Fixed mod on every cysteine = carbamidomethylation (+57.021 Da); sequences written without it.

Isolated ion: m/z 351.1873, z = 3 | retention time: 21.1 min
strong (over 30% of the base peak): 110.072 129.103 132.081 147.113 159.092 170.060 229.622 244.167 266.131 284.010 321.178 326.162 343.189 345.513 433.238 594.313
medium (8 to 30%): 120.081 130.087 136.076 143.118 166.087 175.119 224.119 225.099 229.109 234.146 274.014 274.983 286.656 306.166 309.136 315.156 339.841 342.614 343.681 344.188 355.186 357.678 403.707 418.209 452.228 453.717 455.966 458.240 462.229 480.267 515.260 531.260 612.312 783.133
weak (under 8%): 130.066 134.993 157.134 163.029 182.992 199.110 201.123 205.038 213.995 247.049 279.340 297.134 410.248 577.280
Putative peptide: WRPPGHSSK
Probability correct: 99%
Modifications: none
Monoisotopic mass: 1050.5359 Da
Precursor mass error: +3.9 ppm
Bonds covered: 8 of 8
From protein: Autophagy-related protein 9B (ATG9B, Q674R7)
Location: 718-726
Species: Homo sapiens
Neutral mass: 1050.540 Da
Identified fragments: y1-H2O (129.10), imm H (110.07), p-NH3+++ (345.51), y3 (321.18), b5 (594.31), b2-NH3 (326.16), y8++ (433.24), y1 (147.11), imm W (159.09), y4++ (229.62), b2 (343.19), y7++ (355.19), y6 (612.31), y1-NH3 (130.09), y5 (515.26), y2 (234.15), b6-NH3++ (357.68), y4 (458.24), int(HS) (225.10)

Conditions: Derived from Homo sapiens. For these spectra the fragmentation method was HCD.